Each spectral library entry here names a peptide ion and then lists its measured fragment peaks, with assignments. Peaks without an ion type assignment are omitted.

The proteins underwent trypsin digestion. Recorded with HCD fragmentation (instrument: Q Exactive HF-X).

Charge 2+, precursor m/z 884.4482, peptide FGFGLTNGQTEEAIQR
1246.620[100%] = y11
120.083[79%] = imm F
1145.571[72%] = y10
1031.527[72%] = y9
846.443[58%] = y7
494.284[43%] = a5
303.182[43%] = y2
487.307[30%] = y4
616.352[30%] = y5
175.122[29%] = y1
745.394[27%] = y6
875.441[23%] = precursor-H2O^2+
375.208[23%] = internal GFGL
262.123[22%] = internal GFG
409.193[22%] = b4
974.505[21%] = y8
205.100[21%] = b2
318.186[21%] = internal FGL
1416.740[19%] = y13
416.267[18%] = y3
605.316[17%] = b6-H2O
1229.592[16%] = y11-NH3
1128.543[11%] = y10-NH3
522.277[11%] = b5
1359.700[11%] = y12
419.236[9%] = internal FGLT
352.170[8%] = b3
381.198[8%] = a4
177.105[8%] = a2
623.329[7%] = b6
720.344[6%] = b7-NH3
595.329[6%] = a6
Conf.: confident

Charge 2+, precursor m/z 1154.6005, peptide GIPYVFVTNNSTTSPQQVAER
827.448[100%] = y7
360.197[88%] = internal PYV
1532.754[82%] = y14
261.127[80%] = internal PY
375.204[65%] = y3
914.482[55%] = y8
507.268[49%] = internal PYVF
530.305[39%] = b5
233.132[39%] = internal PY-CO
1203.613[39%] = y11
1431.701[37%] = y13
606.337[34%] = internal PYVFV
1778.902[33%] = y16
1317.657[32%] = y12
1015.532[31%] = y9
1116.581[31%] = y10
1069.544[30%] = y19^2+
1631.821[30%] = y15
502.310[29%] = a5
677.375[27%] = b6
474.274[27%] = y4
175.122[26%] = y1
304.167[21%] = y2
776.447[19%] = b7
1061.035[18%] = y19-NH3^2+
602.335[14%] = y5
268.169[14%] = b3
649.380[13%] = a6
1515.732[12%] = y14-NH3
431.234[12%] = b4
748.450[12%] = a7
707.387[11%] = internal PYVFVT
403.240[8%] = a4
247.148[8%] = internal VF
877.491[7%] = b8
143.120[6%] = a2
136.078[6%] = imm Y
1414.681[5%] = y13-NH3
1761.858[5%] = y16-NH3
1614.802[4%] = y15-NH3
1877.956[4%] = y17
1300.641[4%] = y12-NH3
849.503[4%] = a8
881.439[4%] = y16-NH3^2+
219.152[4%] = internal VF-CO
730.394[4%] = y6
524.291[3%] = internal PQQVA
346.218[3%] = internal VFV
171.116[3%] = b2
Conf.: confident

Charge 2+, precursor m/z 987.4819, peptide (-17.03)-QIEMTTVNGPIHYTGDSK
1188.580[100%] = y11
234.148[95%] = y2
354.171[76%] = b3
669.300[66%] = b6-H2O
1074.537[66%] = y10
807.375[49%] = y7
586.262[45%] = b5
978.972[43%] = precursor-NH3^2+
507.248[38%] = y5
485.213[37%] = b4
768.370[36%] = b7-H2O
1287.651[36%] = y12
1388.701[34%] = y13
568.249[31%] = b5-H2O
1017.515[29%] = y9
406.199[26%] = y4
978.477[25%] = precursor-H2O^2+
745.377[24%] = y14^2+
694.854[24%] = y13^2+
1740.813[23%] = b16
810.900[19%] = y15^2+
147.115[18%] = y1
104.055[17%] = imm M
1171.558[17%] = y11-NH3
129.104[16%] = y1-H2O
1489.745[16%] = y14
225.127[16%] = b2
1304.651[14%] = b12
957.445[14%] = b9
644.331[12%] = y12^2+
233.098[10%] = internal MT
216.137[10%] = y2-H2O
594.794[10%] = y11^2+
1467.721[10%] = b13
344.132[9%] = internal EMT-H2O
130.088[8%] = y1-NH3
197.131[8%] = a2
875.421[8%] = y16^2+
102.057[8%] = imm E
1170.573[7%] = y11-H2O
1270.629[7%] = y12-NH3
261.094[7%] = internal EM
349.180[6%] = y3
687.308[5%] = b6
736.862[5%] = y14-NH3^2+
789.364[5%] = y7-H2O
315.169[5%] = internal TVN
558.264[5%] = a5
866.909[4%] = y16-NH3^2+
205.102[4%] = internal MT-CO
362.142[4%] = internal EMT
457.219[4%] = a4
1054.504[4%] = b10
1472.715[3%] = y14-NH3
201.127[3%] = internal TV
326.175[3%] = a3
173.131[3%] = internal TV-CO
Conf.: confident

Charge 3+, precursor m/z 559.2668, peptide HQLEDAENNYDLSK
129.104[100%] = y1-H2O
147.115[89%] = y1
623.287[45%] = b5
130.088[44%] = y1-NH3
694.324[30%] = b6
110.073[30%] = imm H
102.057[30%] = imm E
266.129[28%] = b2
234.149[20%] = y2
625.329[18%] = y5
136.078[18%] = imm Y
379.214[17%] = b3
462.264[16%] = y4
508.260[16%] = b4
853.418[16%] = y7
347.235[14%] = y3
739.373[12%] = y6
249.102[11%] = b2-NH3
823.368[10%] = b7
101.073[9%] = imm Q
361.204[8%] = b3-H2O
836.393[6%] = y7-NH3
965.437[5%] = y8-NH3
216.139[5%] = y2-H2O
Conf.: confident